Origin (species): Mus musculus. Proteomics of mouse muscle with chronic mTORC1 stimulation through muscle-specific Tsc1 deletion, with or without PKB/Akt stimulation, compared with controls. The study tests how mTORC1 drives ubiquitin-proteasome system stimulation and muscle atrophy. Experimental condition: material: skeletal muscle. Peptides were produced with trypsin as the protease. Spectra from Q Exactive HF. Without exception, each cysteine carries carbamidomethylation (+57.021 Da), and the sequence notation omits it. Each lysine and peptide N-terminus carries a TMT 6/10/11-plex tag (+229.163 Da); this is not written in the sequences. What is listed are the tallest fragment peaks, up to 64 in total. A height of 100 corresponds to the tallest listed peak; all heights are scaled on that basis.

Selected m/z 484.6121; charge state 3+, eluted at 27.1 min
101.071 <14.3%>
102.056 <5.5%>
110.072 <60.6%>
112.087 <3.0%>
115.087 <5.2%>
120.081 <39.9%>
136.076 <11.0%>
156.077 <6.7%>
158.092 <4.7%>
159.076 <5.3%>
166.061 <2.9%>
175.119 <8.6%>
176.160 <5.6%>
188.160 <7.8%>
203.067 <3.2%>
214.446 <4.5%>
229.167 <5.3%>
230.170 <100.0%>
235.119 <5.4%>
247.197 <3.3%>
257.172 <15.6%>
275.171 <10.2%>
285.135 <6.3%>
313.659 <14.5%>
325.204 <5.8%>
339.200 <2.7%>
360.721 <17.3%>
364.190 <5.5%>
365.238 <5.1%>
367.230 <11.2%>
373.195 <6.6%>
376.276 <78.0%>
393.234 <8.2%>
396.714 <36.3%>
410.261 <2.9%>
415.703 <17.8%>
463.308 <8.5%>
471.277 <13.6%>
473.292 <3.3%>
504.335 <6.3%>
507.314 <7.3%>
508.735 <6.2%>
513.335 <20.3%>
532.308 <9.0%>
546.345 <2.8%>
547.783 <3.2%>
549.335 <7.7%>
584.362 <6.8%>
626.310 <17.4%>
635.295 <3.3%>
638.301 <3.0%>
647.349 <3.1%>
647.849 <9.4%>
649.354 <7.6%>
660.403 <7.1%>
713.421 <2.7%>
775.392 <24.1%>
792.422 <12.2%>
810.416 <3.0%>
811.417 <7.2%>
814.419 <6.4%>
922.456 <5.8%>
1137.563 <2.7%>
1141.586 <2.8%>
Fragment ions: 376.28 = y1 +K | 513.34 = y2 +H | 257.17 = y2^2+ | 660.40 = y3 +F | 393.23 = b1 +Y | 549.34 = b2 +R | 275.17 = b2^2+ | 339.20 = b3^2+ +Q | 792.42 = b4 +D | 396.71 = b4^2+ | 532.31 = b2-17 | 775.39 = b4-17 | 922.46 = b5-17 | 365.24 = a1 | 285.14 = internal-FH | 101.07 = imm Q | 110.07 = imm H | 112.09 = imm R-17 | 120.08 = imm F | 136.08 = imm Y | 230.17 = intact tag
Top candidate: YRQDFHK [0.99]
Mods: only the fixed ones
Monoisotopic mass: 1450.8087 Da
Mass error: +4.0 ppm
Share of listed intensity explained: 63%
Bonds covered: 6 of 6
Source protein: Nebulin-related-anchoring protein (Nrap, Q80XB4)
Location: 331-337
Measured neutral mass: 1450.814 Da
Stretches of unproven order: none